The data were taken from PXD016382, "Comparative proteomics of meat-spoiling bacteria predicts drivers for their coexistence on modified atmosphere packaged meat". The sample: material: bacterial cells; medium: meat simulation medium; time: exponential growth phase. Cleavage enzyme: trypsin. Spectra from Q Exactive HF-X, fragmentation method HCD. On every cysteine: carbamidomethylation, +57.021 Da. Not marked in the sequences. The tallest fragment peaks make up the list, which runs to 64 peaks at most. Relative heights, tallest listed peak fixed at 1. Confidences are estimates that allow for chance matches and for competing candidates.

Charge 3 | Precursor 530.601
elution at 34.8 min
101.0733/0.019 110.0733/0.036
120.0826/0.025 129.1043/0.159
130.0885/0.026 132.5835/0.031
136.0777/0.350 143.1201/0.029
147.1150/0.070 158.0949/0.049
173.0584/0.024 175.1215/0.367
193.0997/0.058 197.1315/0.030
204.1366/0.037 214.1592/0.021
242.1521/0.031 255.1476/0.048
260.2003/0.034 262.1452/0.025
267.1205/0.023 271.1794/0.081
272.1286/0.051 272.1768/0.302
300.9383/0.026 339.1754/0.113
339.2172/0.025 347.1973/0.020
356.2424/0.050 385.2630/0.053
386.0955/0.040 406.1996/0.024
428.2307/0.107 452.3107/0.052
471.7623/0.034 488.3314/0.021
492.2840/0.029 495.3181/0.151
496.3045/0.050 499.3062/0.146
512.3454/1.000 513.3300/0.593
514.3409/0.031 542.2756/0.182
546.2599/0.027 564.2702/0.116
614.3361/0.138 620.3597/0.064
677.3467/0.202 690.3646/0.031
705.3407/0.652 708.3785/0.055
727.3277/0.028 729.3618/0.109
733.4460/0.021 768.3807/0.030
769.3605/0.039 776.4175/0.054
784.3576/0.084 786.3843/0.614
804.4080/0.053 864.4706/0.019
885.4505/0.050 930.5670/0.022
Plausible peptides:
* VRGN[Deamidated]GGYVGDDNIPR - 95%
Chemical formula: C66H104N22O24
Monoisotopic mass: 1588.7594 Da
Intensity explained: 51%
Bonds covered: 10 of 14
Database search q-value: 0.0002
Protein: 1,4-dihydroxy-2-naphthoyl-CoA synthase (menB, A0A1D2LP08)
Position in protein: 79-93
Species: Brochothrix thermosphacta
Interpreted peaks:
175.1215  y1
272.1768  y2
385.2630  y3
499.3062  y4
614.3361  y5
729.3618  y6
786.3843  y7
885.4505  y8
428.2307  b4
542.2756  b6
705.3407  b7
804.4080  b8
158.0949  y1-NH3
255.1476  y2-NH3
768.3807  y7-H2O
769.3605  y7-NH3
120.0826  b2-NH3++
677.3467  a7
776.4175  a8
173.0584  internal GN[Deamidated]
272.1286  internal VGD
136.0777  imm(Y)